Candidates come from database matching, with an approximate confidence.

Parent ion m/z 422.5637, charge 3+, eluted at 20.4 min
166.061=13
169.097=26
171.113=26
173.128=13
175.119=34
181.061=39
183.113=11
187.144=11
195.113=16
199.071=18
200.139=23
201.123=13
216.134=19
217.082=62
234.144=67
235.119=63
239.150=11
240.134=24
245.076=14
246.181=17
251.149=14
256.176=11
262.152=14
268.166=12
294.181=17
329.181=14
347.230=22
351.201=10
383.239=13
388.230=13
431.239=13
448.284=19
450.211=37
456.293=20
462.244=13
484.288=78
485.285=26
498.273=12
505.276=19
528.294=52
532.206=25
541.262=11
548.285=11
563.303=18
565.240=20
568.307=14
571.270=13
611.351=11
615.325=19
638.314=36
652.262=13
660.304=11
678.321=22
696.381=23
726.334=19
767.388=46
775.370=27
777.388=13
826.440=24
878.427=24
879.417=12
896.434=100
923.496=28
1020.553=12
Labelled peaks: y2 234.144, y3 347.230, y4 448.284, y5 563.303, y7 767.388, y8 896.434, y10(2+) 548.285, b2 171.113, y2-H2O 216.134, y8-H2O 878.427, y8-NH3 879.417, int. AKE 329.181
Potential peptides: {"AVAKEGFDTISK": "99%"}
Modifications: none; Calculated monoisotopic mass: 1264.6663 Da; Explained intensity: 25%; Bonds covered: 7 of 11; Measured neutral mass: 1264.669 Da; Residues the ladder does not order: A1-V2, A3-K4, G6-F7, S11-K12

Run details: Sample conditions: organism: Carassius carassius. Protease: trypsin. The peptides were measured on Q Exactive.